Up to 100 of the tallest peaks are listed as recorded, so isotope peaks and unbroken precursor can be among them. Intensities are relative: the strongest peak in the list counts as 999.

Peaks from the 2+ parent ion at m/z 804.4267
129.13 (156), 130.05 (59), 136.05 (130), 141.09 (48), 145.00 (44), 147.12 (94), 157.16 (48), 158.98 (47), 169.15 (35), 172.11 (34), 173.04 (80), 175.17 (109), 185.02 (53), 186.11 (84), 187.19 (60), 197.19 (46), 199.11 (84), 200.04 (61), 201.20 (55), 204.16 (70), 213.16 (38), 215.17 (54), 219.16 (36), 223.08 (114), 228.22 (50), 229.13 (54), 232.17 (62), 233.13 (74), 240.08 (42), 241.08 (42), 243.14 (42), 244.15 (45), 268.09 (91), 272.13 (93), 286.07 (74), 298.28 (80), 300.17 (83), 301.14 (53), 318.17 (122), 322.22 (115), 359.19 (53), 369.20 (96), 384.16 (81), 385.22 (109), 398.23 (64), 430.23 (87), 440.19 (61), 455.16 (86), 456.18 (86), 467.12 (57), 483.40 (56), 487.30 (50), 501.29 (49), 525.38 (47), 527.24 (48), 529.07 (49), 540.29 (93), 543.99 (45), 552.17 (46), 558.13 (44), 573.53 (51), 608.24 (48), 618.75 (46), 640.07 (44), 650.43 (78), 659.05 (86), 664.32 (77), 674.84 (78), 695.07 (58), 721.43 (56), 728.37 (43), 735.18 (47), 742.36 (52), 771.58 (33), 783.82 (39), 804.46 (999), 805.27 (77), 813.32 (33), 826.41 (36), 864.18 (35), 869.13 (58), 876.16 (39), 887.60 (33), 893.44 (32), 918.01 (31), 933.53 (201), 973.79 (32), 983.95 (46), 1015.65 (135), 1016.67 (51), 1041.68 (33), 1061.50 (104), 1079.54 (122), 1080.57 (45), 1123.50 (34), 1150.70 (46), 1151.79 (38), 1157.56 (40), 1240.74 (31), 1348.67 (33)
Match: ATLTAAPNM(+15.99)AYGLIGK, probability 99%
Monoisotopic mass: 1606.8389 Da
Mass error: -0.0 ppm
Bonds covered: 10 of 15
Source protein: Medium/long-chain-fatty-acid--[acyl-carrier-protein] ligase MbtM (mbtM, A0QUA1)
Location: 245-260
Organism: Mycolicibacterium smegmatis
Observed mass: 1606.839 Da
Matched peaks:
ion	m/z
y1-H2O	129.13
immonium Y	136.05
a2	145.00
y1	147.12
b2	173.04
y2-H2O	186.11
y2	204.16
b3-H2O	268.09
b3	286.07
a4	359.19
b4-H2O	369.20
y4	430.23
b5-H2O	440.19
y5	487.30
a6	501.29
b6	529.07
y10++	540.29
b7-H2O	608.24
y6	650.43
y7	721.43
b9	887.60
y10	1079.54
y10 13C	1080.57
y11	1150.70
y11 13C	1151.79

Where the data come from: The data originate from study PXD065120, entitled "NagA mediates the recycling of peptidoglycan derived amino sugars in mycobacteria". The material is from Mycolicibacterium smegmatis. The sample: material: whole cells; medium: Middlebrook 7H9; time: mid-exponential phase (OD600 0.8); genotype: nagA deletion mutant. For digestion, trypsin was used. Note that the instrument was Orbitrap Fusion. Fragment tolerance: 0.5 m/z.